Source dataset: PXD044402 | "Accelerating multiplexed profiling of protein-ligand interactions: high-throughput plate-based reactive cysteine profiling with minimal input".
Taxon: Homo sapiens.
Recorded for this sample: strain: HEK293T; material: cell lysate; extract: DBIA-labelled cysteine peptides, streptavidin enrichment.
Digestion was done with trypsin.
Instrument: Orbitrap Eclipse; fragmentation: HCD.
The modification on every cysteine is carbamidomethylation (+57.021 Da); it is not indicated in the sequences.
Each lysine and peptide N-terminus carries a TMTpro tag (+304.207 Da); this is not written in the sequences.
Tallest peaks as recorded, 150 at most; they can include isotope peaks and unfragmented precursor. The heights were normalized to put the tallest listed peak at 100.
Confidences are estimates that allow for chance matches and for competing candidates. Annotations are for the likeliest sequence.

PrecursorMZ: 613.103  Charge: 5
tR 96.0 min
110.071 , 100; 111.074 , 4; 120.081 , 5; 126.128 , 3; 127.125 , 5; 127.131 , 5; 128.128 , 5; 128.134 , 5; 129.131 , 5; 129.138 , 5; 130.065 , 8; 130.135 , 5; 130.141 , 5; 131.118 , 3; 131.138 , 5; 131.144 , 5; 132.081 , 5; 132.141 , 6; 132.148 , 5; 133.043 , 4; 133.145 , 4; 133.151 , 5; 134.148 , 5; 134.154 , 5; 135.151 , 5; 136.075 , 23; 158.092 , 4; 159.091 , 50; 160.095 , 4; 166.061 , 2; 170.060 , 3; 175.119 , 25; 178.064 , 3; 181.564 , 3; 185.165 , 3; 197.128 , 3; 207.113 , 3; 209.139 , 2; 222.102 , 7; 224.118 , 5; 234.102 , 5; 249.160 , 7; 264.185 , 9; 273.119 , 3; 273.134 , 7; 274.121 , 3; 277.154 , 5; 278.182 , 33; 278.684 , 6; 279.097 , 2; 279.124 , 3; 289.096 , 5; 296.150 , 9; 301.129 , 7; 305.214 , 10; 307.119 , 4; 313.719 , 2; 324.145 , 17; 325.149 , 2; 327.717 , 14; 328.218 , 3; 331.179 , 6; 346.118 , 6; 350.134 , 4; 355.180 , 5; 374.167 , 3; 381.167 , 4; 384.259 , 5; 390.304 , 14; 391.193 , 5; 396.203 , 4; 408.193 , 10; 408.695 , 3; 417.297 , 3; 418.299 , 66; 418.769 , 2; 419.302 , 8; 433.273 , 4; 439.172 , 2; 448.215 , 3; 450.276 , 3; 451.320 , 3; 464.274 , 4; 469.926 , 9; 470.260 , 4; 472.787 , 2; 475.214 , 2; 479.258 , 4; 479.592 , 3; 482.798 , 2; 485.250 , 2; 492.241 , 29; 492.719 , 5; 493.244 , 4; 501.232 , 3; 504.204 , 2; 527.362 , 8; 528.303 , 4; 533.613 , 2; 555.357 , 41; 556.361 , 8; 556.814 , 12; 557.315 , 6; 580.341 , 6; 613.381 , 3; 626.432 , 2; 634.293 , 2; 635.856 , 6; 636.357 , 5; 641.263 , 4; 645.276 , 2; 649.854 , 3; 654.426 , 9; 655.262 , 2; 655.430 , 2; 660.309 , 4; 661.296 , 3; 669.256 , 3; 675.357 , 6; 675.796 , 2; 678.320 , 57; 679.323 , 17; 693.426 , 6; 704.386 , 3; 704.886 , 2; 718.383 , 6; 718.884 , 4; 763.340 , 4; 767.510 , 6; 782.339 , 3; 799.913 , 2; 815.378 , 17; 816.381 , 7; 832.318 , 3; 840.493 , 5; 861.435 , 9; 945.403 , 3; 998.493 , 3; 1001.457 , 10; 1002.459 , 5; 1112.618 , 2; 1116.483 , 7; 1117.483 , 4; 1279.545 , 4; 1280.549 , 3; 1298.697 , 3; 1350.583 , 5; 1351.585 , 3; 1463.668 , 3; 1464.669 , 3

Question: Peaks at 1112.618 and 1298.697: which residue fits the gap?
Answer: A residue mass of 186.079, that of tryptophan (W), matches the observed gap of 186.079.

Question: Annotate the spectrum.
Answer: y(1) +R at 175.119; y(3) +TD at 391.193; y(4) +T at 492.241; y(5) +W at 678.320; y(6) +H at 815.378; y(6)++ at 408.193; y(7) +W at 1001.457; y(7)++ at 501.232; y(8) +D at 1116.483; y(9) +Y at 1279.545; y(10) +A at 1350.583; y(10)++ at 675.796; y(11) +L at 1463.668; b(1) +L at 418.299; b(2) +H at 555.357; b(2)++ at 278.182; b(3) +V at 654.426; b(3)++ at 327.717; b(4) +L at 767.510; b(4)++ at 384.259; b(5)++ +C at 464.274; b(6)++ +Q at 528.303; b(7) +G at 1112.618; b(7)++ at 556.814; b(8) +W at 1298.697; b(8)++ at 649.854; b(9)++ +H at 718.383; b(9)+++ at 479.258; b(10)++ +Y at 799.913; b(10)+++ at 533.613; y(1)-NH3 at 158.092; y(2)-NH3 at 273.119; y(3)-NH3 at 374.167; y(4)-NH3 at 475.214; y(5)-H2O at 660.309; y(5)-NH3 at 661.296; y(7)-NH3++ at 492.719; a(1) at 390.304; a(2) at 527.362; a(3) at 626.432; internal YL-CO at 249.160; internal HY-CO at 273.134; internal LC at 274.121; internal YL at 277.154; internal YD at 279.097; internal CQ at 289.096; internal WH-CO at 296.150; internal HY at 301.129; internal WH at 324.145; internal CQG at 346.118; internal AYD at 350.134; internal GWH at 381.167; internal DWH at 439.172; internal HYLA at 485.250; H immonium at 110.071; C(cam) immonium at 133.043; Y immonium at 136.075; W immonium at 159.091; whole tag at 305.214; reporter at 126.128; reporter at 127.125; reporter at 127.131; reporter at 128.128; reporter at 128.134; reporter at 129.131; reporter at 129.138; reporter at 130.135; reporter at 130.141; reporter at 131.138; reporter at 131.144; reporter at 132.141; reporter at 132.148; reporter at 133.145; reporter at 133.151; reporter at 134.148; reporter at 134.154; reporter at 135.151; H immonium isotope at 111.074; W immonium isotope at 160.095; b(2)++ isotope at 278.684; internal WH isotope at 325.149; b(3)++ isotope at 328.218; y(6)++ isotope at 408.695; b(1) isotope at 419.302; b(9)+++ isotope at 479.592; y(4) isotope at 493.244; b(2) isotope at 556.361; b(7)++ isotope at 557.315; b(3) isotope at 655.430; y(5) isotope at 679.323; b(9)++ isotope at 718.884; y(6) isotope at 816.381; y(7) isotope at 1002.459; y(8) isotope at 1117.483; y(9) isotope at 1280.549; y(10) isotope at 1351.585; y(11) isotope at 1464.669

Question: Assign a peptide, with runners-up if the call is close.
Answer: LHVLCQGWHYLAYDWHWTTDR (99%)

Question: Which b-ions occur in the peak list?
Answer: b1, b2, b3, b4, b5, b6, b7, b8, b9 and b10.

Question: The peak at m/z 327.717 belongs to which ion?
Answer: mz=327.717; ion=b(3)++; description=the first 3 residues (LHV), charge 2+